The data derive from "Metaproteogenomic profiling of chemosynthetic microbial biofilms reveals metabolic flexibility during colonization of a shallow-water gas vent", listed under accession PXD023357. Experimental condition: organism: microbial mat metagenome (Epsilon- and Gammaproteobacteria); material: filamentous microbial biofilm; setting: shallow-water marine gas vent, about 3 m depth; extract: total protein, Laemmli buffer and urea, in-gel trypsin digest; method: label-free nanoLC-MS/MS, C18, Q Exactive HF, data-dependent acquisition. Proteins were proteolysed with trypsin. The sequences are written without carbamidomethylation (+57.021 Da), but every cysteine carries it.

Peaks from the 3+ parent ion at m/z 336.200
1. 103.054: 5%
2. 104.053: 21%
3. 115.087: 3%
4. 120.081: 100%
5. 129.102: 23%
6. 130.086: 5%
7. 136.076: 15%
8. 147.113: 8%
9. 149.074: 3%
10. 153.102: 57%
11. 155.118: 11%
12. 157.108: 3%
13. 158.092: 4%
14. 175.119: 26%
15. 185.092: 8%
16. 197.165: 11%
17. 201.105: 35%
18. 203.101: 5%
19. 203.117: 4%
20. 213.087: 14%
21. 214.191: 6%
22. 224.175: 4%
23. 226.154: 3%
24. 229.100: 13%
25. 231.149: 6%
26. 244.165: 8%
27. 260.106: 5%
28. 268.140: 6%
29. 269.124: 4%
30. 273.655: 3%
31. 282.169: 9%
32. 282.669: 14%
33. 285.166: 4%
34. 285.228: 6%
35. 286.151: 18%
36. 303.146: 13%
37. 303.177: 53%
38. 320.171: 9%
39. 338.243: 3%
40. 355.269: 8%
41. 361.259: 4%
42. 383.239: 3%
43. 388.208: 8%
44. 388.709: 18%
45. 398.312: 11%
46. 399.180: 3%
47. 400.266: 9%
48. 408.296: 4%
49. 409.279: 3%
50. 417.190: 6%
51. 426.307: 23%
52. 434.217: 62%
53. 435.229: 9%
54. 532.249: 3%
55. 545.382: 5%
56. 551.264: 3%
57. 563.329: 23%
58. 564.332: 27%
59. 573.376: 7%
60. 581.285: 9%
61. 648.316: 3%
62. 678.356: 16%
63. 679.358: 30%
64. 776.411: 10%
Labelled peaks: 120.08 [F immonium], 434.22 [y3], 303.18 [y2], 175.12 [y1], 426.31 [b4], 104.05 [M immonium], 286.15 [y2-NH3], 398.31 [a4], 581.29 [y4], 355.27 [b3], 573.38 [b5], 417.19 [y3-NH3], 214.19 [a2], 260.11 [int. MQ], 545.38 [a5], 158.09 [y1-NH3], 224.18 [b2-H2O], 408.30 [b4-H2O], 285.17 [y2-H2O], 338.24 [b3-NH3], 157.11 [y1-H2O], 409.28 [b4-NH3]
Proposed peptide: KILAFMQR
Confidence in the match: 0.99
Modifications: none
Formula: C46H79N13O10S
Matched intensity: 45%
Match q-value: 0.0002
Residues whose order the peaks leave open: K1-L3